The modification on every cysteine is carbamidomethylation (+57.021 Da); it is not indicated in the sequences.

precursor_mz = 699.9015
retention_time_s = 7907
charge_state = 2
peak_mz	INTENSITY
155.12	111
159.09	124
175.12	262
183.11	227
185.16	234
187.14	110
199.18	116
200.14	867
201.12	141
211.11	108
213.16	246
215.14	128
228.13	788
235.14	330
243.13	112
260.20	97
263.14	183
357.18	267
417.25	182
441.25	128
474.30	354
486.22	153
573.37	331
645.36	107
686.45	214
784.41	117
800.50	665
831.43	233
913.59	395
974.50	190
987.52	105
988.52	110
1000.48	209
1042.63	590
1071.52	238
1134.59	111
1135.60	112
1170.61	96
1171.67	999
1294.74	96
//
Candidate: NLEELNLVSVIR
Probability: 0.99
Competing matches: none found
PTMs: none
Theoretical neutral mass: 1397.7878 Da
Share of listed intensity explained: 66%
Backbone bonds with an ion: 8 of 11
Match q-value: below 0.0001
Organism: Aquifex aeolicus
Precursor neutral mass: 1397.788 Da
Residues the ladder does not order: N1-L2, S9-I11
Peak labels: 175.12 y(1) | 185.16 int LV-CO | 200.14 a(2) | 211.11 b(2)-NH3 | 213.16 int LV | 215.14 int LE-CO | 228.13 b(2) | 243.13 int LE | 357.18 b(3) | 474.30 y(4) | 486.22 b(4) | 573.37 y(5) | 686.45 y(6) | 800.50 y(7) | 913.59 y(8) | 1042.63 y(9) | 1171.67 y(10)

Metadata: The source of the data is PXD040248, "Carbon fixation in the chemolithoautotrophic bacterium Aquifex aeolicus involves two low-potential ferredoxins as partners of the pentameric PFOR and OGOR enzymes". Origin (species): Aquifex aeolicus. Sample details: strain: VF5; material: cells; medium: SME mineral medium with thiosulfate under H2/CO2; time: late exponential phase; extract: total protein extract (5% SDS), S-Trap digestion. Proteins were subjected to digestion with trypsin. Fragmentation was carried out by HCD, with Q Exactive as the instrument.